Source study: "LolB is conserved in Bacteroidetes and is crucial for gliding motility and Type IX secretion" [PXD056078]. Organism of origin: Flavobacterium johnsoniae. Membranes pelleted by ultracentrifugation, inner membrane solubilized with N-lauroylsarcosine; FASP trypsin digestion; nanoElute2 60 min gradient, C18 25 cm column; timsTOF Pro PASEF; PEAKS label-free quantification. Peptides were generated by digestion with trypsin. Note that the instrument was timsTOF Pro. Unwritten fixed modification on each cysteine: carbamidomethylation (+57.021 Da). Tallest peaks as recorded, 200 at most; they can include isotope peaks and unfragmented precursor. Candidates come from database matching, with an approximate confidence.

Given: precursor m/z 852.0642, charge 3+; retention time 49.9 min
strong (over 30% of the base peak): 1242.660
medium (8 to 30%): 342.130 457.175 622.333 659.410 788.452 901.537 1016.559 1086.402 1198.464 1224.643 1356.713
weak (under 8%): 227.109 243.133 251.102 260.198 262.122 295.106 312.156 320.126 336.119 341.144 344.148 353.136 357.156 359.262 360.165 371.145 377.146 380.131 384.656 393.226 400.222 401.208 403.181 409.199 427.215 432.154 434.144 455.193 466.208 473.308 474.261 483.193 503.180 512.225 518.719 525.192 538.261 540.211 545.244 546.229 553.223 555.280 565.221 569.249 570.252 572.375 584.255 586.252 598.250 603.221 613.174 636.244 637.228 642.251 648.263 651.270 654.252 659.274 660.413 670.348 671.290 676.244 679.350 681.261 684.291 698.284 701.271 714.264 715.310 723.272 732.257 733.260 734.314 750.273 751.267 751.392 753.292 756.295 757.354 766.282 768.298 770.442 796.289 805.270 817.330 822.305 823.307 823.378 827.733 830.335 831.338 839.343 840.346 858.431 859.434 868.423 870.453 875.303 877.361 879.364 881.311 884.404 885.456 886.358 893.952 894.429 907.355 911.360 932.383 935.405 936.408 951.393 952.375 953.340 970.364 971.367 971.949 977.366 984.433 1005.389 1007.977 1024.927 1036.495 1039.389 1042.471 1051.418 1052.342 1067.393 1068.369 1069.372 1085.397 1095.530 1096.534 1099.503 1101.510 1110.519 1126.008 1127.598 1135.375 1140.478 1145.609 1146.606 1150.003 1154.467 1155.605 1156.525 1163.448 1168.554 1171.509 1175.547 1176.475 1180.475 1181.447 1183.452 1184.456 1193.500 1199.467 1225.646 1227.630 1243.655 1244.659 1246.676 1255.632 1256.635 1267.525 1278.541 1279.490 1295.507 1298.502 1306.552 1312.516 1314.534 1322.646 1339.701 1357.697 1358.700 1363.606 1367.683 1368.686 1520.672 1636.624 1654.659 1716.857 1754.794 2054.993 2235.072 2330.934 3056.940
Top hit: GFDYGNNAMDINPEDIESVNVLK
Reliability: near certain
Mods: none | Monoisotopic mass: 2553.1693 Da | Intensity explained: 62% | Bond coverage: 20 of 22 | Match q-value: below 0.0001 | From protein: SusC-like TonB-dependent receptor (Fjoh_0403, A5FMY7) | Residues: 207-229 | Precursor neutral mass: 2553.171 Da
Fragment matches: int IE 243.133 | y2 260.198 | b3 320.126 | int DYG 336.119 | int NPE 341.144 | int PED 342.130 | y3 359.262 | int SVNV 400.222 | int NAMD 432.154 | a4 455.193 | y4 473.308 | b4 483.193 | b5 540.211 | y5 572.375 | int PEDIE 584.255 | b6-H2O 636.244 | b6-NH3 637.228 | b6 654.252 | y6 659.410 | y6 M+1 660.413 | y12-NH3++ 670.348 | int PEDIES 671.290 | b7-H2O 750.273 | b7-NH3 751.267 | b7 768.298 | y7-H2O 770.442 | y7 788.452 | b8-NH3 822.305 | b8-NH3 M+1 823.307 | b8 839.343 | b8 M+1 840.346 | y15++ 858.431 | y16++ 893.952 | y8 901.537 | b9-H2O 952.375 | b9-NH3 953.340 | b9 970.364 | b9 M+1 971.367 | y18++ 1007.977 | y9 1016.559 | y19++ 1036.495 | b10-H2O 1067.393 | b10-NH3 1068.369 | b10-NH3 M+1 1069.372 | b10 1085.397 | y10-H2O 1127.598 | y10 1145.609 | y10 M+1 1146.606 | y21++ 1175.547 | b11-H2O 1180.475 | b11-NH3 1181.447 | b11 1198.464 | b11 M+1 1199.467 | y11-H2O 1224.643 | y11-H2O M+1 1225.646 | y11 1242.660 | y11 M+1 1243.655 | y11 M+2 1244.659 | b12-NH3 1295.507 | b12 1312.516 | y12-NH3 1339.701 | y12 1356.713 | b15-NH3 1636.624 | y19-NH3 2054.993 | y20 2235.072